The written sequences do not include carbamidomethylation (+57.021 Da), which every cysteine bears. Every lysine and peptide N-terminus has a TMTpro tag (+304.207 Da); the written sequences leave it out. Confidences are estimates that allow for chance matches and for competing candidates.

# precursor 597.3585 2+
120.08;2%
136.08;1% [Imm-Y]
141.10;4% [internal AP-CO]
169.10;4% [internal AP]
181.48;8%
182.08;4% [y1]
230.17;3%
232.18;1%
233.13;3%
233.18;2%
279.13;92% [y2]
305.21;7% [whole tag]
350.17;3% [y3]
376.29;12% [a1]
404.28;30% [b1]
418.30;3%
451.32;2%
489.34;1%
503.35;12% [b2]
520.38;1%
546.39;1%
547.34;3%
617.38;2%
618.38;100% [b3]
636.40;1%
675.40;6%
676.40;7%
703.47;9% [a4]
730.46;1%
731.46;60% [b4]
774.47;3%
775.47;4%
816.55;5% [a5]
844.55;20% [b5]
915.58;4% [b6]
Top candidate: VVDLLAPY, probability 99%
PTMs: only the fixed ones | Calculated monoisotopic mass: 1192.7028 Da | Bonds covered: 7 of 7 | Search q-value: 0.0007 | Termini: one end was not made by the enzyme

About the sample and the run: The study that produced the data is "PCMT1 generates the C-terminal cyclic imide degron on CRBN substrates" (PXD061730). Organisms in this study: Homo sapiens and Mus musculus. Conditions of this sample: run type: fraction series; material: hippocampus; tmt channels: wild type and Crbn knockout mice (4 each); fraction: 7. Peptides were generated by digestion with trypsin. Note that the data were acquired on Orbitrap Eclipse with HCD fragmentation.